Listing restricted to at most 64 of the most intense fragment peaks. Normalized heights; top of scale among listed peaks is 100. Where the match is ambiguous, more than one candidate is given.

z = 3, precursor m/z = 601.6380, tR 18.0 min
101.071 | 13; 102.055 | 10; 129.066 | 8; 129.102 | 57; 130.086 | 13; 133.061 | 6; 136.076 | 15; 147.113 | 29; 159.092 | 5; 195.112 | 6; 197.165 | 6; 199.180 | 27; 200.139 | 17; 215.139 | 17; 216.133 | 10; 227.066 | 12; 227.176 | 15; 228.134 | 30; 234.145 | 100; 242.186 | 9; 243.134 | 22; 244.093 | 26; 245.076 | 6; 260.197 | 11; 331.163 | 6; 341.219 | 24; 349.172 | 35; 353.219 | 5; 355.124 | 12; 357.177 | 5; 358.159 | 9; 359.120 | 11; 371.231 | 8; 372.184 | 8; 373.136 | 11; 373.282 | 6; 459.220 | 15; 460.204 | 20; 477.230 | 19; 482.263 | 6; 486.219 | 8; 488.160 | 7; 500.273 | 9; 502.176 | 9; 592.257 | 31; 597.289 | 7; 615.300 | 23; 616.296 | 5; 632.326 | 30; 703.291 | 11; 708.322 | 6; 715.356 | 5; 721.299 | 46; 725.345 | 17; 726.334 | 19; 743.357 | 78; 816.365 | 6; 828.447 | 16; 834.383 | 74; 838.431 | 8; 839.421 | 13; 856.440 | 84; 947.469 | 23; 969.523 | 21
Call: KLEEDQIILEDQN(+0.98)SK (0.99)
PTMs: deamidation on N13; Molecular formula: C76H127N19O31; Monoisotopic mass: 1801.8945 Da; Mass error: -1.3 ppm; Bonds covered: 13 of 14; Residues whose order the peaks leave open: K1-L2
What each peak is:
101.07 → immonium Q
102.06 → immonium E
129.10 → y1-H2O
130.09 → y1-NH3
147.11 → y1
199.18 → internal II-CO
215.14 → internal LE-CO
216.13 → y2-H2O
227.07 → internal ED-H2O
227.18 → internal II
234.15 → y2
242.19 → b2
243.13 → internal LE
244.09 → internal DQ
245.08 → internal ED
331.16 → y3-H2O
349.17 → y3
353.22 → b3-H2O
355.12 → internal EDQ-H2O
357.18 → internal DQI
358.16 → internal LED
359.12 → internal DQN(+0.98)
371.23 → b3
372.18 → b6²⁺
373.14 → internal EDQ
459.22 → y4-H2O
460.20 → y4-NH3
477.23 → y4
482.26 → b4-H2O
486.22 → internal EDQI
488.16 → internal EDQN(+0.98)
500.27 → b4
502.18 → internal EEDQ
592.26 → y5
597.29 → b5-H2O
615.30 → b5
703.29 → y6-H2O
721.30 → y6
725.35 → b6-H2O
726.33 → b6-NH3
743.36 → b6
816.37 → y7-H2O
828.45 → a7
834.38 → y7
838.43 → b7-H2O
839.42 → b7-NH3
856.44 → b7
947.47 → y8
969.52 → b8

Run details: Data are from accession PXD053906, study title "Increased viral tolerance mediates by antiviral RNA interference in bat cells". The biological material was derived from Pteropus alecto. Experimental condition: strain: PaKi (bat kidney cell line); material: cell lysate immunoprecipitate; treatment: Sindbis virus (SINV-GFP) infection; dose: MOI 0.5; time: 24 h post infection; extract: J2 anti-dsRNA antibody pull-down. Protease: trypsin. The peptide ions were fragmented by HCD; the mass spectrometer was Q Exactive HF.